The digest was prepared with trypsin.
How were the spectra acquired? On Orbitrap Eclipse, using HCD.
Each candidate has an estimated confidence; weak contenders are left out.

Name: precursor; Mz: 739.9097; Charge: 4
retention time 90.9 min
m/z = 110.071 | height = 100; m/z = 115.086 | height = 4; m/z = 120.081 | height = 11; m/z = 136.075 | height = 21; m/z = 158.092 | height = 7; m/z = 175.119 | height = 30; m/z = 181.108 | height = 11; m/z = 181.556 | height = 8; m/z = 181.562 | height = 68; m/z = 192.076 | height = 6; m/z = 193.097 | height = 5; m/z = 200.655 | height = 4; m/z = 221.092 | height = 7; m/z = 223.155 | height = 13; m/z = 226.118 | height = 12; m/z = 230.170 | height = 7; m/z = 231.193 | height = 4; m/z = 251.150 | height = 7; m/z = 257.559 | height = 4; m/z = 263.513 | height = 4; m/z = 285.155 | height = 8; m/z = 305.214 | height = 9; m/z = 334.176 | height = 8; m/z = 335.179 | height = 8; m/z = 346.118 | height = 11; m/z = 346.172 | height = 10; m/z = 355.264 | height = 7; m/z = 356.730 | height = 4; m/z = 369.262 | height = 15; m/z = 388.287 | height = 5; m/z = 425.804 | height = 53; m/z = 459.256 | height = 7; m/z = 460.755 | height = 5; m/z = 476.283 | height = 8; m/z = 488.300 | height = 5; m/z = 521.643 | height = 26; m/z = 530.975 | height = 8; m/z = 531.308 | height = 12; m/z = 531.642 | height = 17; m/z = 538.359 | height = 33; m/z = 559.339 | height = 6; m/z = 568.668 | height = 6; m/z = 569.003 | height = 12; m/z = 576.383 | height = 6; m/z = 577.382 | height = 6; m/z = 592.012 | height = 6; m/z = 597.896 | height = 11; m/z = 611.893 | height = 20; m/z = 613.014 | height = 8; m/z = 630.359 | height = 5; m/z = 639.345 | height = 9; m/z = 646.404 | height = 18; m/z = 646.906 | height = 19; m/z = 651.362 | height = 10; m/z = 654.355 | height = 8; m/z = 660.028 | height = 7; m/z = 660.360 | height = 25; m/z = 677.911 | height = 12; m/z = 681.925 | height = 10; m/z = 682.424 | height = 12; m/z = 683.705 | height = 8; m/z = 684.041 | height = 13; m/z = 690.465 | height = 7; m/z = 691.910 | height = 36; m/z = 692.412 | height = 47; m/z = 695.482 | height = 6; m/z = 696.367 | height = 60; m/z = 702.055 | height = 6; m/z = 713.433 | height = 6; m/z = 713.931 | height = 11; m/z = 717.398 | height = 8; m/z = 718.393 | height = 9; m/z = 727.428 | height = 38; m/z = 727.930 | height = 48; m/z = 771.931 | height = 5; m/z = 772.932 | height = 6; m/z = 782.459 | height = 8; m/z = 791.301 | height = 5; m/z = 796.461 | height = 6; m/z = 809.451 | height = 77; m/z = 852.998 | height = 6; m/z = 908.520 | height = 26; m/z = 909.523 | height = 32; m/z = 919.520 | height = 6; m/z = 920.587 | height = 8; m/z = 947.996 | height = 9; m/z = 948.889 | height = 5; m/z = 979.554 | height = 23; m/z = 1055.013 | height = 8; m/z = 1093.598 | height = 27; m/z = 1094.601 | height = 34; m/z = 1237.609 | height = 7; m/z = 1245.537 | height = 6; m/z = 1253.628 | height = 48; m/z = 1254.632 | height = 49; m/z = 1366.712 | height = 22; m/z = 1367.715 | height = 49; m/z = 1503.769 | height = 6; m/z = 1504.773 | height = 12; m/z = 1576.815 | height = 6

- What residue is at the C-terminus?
  That is arginine (R).

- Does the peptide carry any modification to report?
  Yes. Mods: a TMTpro tag on the N-terminus, a TMTpro tag on K1, carbamidomethylation on C6 and carbamidomethylation on C10.

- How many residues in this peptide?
  The peptide is 20 residues long.

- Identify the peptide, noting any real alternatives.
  {"(+304.21)-K(+304.21)LPQFC(+57.02)AHLC(+57.02)NAVIGYLSTR": 0.99}

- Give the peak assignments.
  y1 +R = 175.119; y4 +LST = 476.283; y5 +Y = 639.345; y6 +G = 696.367; y7 +I = 809.451; y8 +V = 908.520; y9 +A = 979.554; y10 +N = 1093.598; y11 +C(+57.02) = 1253.628; y12 +L = 1366.712; y13 +H = 1503.769; b1++ +(+304.21)-K(+304.21) = 369.262; b2++ +L = 425.804; b4++ +PQ = 538.359; b5++ +F = 611.893; b6++ +C(+57.02) = 691.910; b7++ +A = 727.428; b8+++ +H = 530.975; b9+++ +L = 568.668; b11+++ +C(+57.02)N = 660.028; b12+++ +A = 683.705; y1-NH3 = 158.092; y3-NH3 = 346.172; y4-NH3 = 459.256; int(GY-CO) = 193.097; int(GY) = 221.092; int(HL-CO) = 223.155; int(PQ) = 226.118; int(HL) = 251.150; int(NAV) = 285.155; int(IGY) = 334.176; int(C(+57.02)NA) = 346.118; H immonium = 110.071; F immonium = 120.081; Y immonium = 136.075; whole tag = 305.214; b8+++ iso1 = 531.308; b8+++ iso2 = 531.642; b9+++ iso1 = 569.003; b12+++ iso1 = 684.041; b6++ iso1 = 692.412; b7++ iso1 = 727.930; y10 iso1 = 1094.601; y11 iso1 = 1254.632

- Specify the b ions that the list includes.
  b1, b2, b4, b5, b6, b7, b8, b9, b11 and b12.

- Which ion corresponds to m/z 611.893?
  At m/z 611.893 the ion is b5++, which denotes the first 5 residues (KLPQF), charge 2+.